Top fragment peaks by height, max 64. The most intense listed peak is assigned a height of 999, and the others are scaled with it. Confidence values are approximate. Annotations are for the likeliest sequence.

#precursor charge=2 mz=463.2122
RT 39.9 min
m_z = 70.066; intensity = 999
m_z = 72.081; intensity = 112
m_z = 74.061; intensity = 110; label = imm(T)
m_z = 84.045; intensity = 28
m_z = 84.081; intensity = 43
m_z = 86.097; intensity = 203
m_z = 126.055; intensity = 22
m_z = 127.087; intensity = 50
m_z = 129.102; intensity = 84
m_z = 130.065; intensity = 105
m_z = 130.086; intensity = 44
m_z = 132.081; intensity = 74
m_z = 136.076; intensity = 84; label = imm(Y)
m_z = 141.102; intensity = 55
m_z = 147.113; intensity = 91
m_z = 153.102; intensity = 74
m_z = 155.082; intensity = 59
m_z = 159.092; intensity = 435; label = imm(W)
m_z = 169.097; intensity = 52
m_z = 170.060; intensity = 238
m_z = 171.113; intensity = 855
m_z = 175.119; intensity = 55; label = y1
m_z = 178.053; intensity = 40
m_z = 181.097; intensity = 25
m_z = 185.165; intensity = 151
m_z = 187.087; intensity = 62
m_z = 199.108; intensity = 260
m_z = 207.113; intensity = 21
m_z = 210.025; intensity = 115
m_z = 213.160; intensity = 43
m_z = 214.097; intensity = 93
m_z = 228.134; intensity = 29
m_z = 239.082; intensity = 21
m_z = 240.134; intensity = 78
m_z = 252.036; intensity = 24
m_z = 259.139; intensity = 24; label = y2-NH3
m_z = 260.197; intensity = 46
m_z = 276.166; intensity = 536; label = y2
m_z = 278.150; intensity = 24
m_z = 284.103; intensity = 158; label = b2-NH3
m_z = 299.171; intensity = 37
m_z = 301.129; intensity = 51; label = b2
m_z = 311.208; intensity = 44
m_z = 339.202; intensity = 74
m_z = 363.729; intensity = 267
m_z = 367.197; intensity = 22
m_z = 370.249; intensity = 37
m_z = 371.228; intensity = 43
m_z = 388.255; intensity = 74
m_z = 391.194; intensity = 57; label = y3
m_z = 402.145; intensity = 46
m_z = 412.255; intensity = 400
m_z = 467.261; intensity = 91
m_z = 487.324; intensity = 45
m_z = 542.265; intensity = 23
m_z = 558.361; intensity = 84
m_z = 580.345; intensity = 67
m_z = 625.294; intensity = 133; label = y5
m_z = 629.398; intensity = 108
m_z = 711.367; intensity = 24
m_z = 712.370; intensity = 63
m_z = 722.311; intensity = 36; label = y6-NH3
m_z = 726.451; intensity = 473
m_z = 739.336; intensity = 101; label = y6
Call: WNYADTR
Conf.: confident
Chemical formula: C41H56N12O13
Theoretical neutral mass: 924.4090 Da
Mass error: +0.9 ppm
Matched intensity: 22%
Backbone bonds with an ion: 5 of 6
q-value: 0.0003
Protein match: Outer membrane protein beta-barrel domain-containing protein (PBR_0800, D8E0H5)
Position in protein: 731-737
Residues the ladder does not order: Y3-A4

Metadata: Species sampled: Segatella baroniae B14. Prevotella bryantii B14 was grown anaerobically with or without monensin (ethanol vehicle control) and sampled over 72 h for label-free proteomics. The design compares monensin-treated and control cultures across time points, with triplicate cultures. Sample details: strain: B14; material: cells; medium: M2-B. Digestion of the proteins employed trypsin. The instrument in this experiment was Q Exactive HF; ions were fragmented by HCD.